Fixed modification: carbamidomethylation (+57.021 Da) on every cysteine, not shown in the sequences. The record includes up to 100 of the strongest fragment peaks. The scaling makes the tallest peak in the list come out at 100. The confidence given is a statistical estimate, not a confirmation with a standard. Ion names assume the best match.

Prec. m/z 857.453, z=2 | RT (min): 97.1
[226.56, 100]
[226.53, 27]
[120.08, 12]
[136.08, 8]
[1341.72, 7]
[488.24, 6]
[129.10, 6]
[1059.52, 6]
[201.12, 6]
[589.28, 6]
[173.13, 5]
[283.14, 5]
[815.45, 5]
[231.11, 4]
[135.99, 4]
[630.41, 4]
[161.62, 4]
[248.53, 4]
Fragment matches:
  488.24 y4+
  589.28 y5+ +T
  815.45 y7+ +LL
  201.12 b2+ +SL
  129.10 y1-H2O+
  173.13 a2+
  136.08 Y immonium
Possible sequences:
1) SLATSIYYLLTPDEK: fairly confident, 90%
Molecular formula: C79H124N16O26
Calculated mass: 1712.8873 Da
Matched intensity: 19%
Cleavages seen: 4 of 14
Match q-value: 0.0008
Observed mass: 1712.891 Da

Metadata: Source species: Fomitopsis pinicola. Proteolysis was carried out with trypsin. The instrument used was Orbitrap Exploris 480.